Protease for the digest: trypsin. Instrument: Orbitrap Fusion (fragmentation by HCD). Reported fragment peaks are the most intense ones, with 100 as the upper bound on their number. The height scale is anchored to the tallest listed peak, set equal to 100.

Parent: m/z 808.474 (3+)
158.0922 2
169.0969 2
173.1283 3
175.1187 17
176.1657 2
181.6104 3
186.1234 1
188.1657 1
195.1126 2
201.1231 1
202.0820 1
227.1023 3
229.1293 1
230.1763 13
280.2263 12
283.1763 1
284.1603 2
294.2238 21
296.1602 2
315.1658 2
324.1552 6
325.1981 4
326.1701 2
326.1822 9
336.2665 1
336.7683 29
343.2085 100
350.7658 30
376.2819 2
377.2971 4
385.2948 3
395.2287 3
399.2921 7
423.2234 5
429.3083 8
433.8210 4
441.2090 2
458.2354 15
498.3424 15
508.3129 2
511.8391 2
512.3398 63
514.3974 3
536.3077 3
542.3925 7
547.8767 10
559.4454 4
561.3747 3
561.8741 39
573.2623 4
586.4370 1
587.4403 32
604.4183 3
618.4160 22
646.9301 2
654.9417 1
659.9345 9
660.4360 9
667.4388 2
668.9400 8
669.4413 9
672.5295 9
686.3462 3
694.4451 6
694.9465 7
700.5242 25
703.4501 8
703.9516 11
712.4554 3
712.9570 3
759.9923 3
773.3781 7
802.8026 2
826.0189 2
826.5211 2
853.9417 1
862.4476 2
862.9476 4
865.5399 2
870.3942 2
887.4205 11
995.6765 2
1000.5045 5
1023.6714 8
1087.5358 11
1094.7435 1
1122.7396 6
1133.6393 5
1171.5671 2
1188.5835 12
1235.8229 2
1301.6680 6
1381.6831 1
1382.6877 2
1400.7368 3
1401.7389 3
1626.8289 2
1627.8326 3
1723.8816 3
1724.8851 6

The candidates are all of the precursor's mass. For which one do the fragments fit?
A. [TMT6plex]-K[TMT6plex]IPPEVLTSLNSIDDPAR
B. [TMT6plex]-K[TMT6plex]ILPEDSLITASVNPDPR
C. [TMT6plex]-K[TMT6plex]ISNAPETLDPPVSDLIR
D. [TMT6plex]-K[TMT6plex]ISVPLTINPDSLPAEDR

A fits best. Match counts for b and y ions: 24 for A, 5 for B, 5 for C and 6 for D.

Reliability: 99%
Annotation: y3 (343.2085), b5^2 (512.3398), b6^2 (561.8741), b7^2 (618.4160), y1 (175.1187), y4 (458.2354), y11 (1188.5835), y8 (887.4205), b9-H2O^2 13C (703.9516), y10 (1087.5358), b8-H2O^2 13C (660.4360), b8-H2O^2 (659.9345), b8^2 13C (669.4413), y3-NH3 (326.1822), b9-H2O^2 (703.4501), b5 (1023.6714), b8^2 (668.9400), y7 (773.3781), internal-PPE (324.1552), y12 (1301.6680), b6 (1122.7396), internal-PPEV (423.2234), y9 (1000.5045), y16^2 13C (862.9476), y5 (573.2623), y3-H2O (325.1981), internal-PE (227.1023), y15 13C (1627.8326), internal-PPEVL (536.3077), b9^2 13C (712.9570), b10-H2O^2 (759.9923), y13 13C (1401.7389), b9^2 (712.4554), y16 (1723.8816), y6 (686.3462), y13 (1400.7368), internal-SL-CO (173.1283), y8-NH3 (870.3942), y4-NH3 (441.2090), b7 (1235.8229), y16^2 (862.4476), internal-PP (195.1126), internal-PA (169.0969), b11^2 13C (826.5211), y15 (1626.8289), precursor-NH3^3 (802.8026), y1-NH3 (158.0922), internal-SLN (315.1658), b11^2 (826.0189), y11-NH3 (1171.5671), internal-PEV (326.1701), y2-NH3 (229.1293), internal-NS (202.0820), internal-SL (201.1231), y16-NH3^2 (853.9417)